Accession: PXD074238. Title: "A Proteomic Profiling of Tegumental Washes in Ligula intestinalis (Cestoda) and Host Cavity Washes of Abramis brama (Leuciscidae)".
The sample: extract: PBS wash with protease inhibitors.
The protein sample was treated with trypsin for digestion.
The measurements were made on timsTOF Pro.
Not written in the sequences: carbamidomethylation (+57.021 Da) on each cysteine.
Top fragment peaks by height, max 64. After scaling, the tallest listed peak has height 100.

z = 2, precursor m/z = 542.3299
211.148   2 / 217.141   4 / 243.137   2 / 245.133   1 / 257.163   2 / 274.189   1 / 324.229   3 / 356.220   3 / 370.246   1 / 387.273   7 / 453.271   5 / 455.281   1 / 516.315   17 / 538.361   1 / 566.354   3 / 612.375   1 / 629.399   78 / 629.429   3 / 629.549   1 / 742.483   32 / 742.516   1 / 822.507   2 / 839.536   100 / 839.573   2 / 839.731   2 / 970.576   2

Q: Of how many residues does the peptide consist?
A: Number of residues: 9.

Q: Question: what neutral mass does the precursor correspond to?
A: The expression (m/z − 1.00728) × 2 evaluates to 1082.645 Da.

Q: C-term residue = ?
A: Arginine [R].

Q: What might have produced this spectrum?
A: IMPLIIEVR [0.90]; IMPLIEIVR [0.05]
The peaks leave doubt about the order of one residue pair.

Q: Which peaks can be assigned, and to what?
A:
274.189 y2
516.315 y4
629.399 y5
742.483 y6
839.536 y7
970.576 y8
245.133 b2
257.163 y2-NH3
612.375 y5-NH3
822.507 y7-NH3
324.229 internal PLI
356.220 internal IIE
566.354 internal PLIIE